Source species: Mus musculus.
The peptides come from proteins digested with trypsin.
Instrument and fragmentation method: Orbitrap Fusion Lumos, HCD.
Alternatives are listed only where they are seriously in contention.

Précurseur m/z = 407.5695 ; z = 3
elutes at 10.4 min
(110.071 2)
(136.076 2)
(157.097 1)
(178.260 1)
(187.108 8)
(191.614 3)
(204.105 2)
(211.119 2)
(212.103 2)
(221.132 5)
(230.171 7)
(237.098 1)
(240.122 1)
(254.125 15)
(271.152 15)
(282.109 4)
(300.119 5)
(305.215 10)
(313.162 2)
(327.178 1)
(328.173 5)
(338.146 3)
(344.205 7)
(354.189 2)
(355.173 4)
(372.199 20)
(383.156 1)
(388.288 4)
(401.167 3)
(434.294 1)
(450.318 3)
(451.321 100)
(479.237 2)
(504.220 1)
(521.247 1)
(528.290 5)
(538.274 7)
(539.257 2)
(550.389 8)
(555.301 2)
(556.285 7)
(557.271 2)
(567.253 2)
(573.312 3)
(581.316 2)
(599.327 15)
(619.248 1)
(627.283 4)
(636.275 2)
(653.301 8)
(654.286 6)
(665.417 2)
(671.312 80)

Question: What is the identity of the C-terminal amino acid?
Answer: That is lysine (K).

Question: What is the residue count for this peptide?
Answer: The peptide has 8 residues.

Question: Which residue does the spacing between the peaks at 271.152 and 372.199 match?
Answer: Gap: 101.047 | Match: threonine (T) | Residue mass: 101.048

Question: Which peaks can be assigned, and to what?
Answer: b2-17 (254.125); b2 (271.152); internal PSD-18 (282.109); internal PSD (300.119); whole tag (305.215); a3 (344.205); b3-18 (354.189); b3-17 (355.173); b3 (372.199); internal TPSD (401.167); y1-17 (434.294); y1 (451.321); a5 (528.290); b5-18 (538.274); b5-17 (539.257); y2 (550.389); b5 (556.285); b6-18 (653.301); b6-17 (654.286); y3 (665.417); b6 (671.312)

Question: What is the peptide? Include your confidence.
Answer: NRTPSDVK[+304.2071]
Assignment confidence: 0.99
Other possibilities: none close

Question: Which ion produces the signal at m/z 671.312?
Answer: The peak at m/z 671.312 comes from b6, that is, the first 6 residues (NRTPSD), charge 1+.

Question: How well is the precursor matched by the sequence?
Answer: The m/z calculates to 407.5688, so the error is +1.7 ppm.

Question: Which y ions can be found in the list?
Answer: y1, y2 and y3.

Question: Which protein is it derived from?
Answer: Acidic leucine-rich nuclear phosphoprotein 32 family member A (Anp32a, O35381), residues 13 to 20 (other genes whose proteins hold it: 1).